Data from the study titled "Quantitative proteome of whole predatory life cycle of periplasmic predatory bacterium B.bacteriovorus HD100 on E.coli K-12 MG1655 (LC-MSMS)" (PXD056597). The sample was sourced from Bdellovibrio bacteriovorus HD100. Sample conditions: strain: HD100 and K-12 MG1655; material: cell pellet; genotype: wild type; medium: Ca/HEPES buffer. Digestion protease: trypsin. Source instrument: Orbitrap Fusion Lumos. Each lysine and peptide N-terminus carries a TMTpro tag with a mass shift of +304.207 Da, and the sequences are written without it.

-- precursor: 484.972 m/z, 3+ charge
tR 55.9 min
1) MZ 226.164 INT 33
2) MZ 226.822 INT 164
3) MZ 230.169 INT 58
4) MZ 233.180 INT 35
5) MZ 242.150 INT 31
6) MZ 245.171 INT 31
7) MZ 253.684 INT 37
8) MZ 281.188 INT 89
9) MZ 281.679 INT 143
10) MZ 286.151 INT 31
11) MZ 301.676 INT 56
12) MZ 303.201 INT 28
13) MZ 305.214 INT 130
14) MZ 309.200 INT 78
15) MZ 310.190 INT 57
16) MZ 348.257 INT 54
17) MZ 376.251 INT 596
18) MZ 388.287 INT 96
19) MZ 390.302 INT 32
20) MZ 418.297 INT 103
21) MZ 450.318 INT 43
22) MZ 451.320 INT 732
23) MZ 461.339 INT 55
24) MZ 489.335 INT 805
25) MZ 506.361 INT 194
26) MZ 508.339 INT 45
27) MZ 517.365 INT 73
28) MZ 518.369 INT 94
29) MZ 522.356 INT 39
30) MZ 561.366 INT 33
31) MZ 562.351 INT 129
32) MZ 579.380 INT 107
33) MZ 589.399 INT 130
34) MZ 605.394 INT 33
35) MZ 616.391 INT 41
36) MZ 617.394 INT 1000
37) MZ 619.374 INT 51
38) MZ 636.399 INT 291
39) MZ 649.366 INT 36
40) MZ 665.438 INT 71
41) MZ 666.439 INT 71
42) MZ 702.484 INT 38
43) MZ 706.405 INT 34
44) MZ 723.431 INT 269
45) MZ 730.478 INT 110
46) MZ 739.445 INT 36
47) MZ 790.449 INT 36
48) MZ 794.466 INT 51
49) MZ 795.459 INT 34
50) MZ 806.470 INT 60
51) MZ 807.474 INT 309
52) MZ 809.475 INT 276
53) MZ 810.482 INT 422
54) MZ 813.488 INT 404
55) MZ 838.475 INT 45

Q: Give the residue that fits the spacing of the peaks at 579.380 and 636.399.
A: Between the peaks lies a gap of 57.019, matching glycine (G), for which the residue mass is 57.021.

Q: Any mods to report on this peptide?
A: No, none to report.

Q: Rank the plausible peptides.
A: {"ALQLSGQK": 0.99}

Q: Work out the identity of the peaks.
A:
| m/z | ion |
|---|---|
| 451.320 | y1 +K |
| 226.164 | y1++ |
| 579.380 | y2 +Q |
| 636.399 | y3 +G |
| 723.431 | y4 +S |
| 376.251 | b1 +A |
| 489.335 | b2 +L |
| 617.394 | b3 +Q |
| 730.478 | b4 +L |
| 561.366 | y2-H2O |
| 562.351 | y2-NH3 |
| 281.679 | y2-NH3++ |
| 619.374 | y3-NH3 |
| 310.190 | y3-NH3++ |
| 706.405 | y4-NH3 |
| 348.257 | a1 |
| 461.339 | a2 |
| 589.399 | a3 |
| 702.484 | a4 |
| 242.150 | int. LQ |
| 305.214 | intact tag |

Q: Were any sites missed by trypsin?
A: Zero.

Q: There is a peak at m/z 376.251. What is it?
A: The signal at m/z 376.251 is annotated b1: the first residue (A), charge 1+.

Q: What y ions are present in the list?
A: y1, y2, y3 and y4.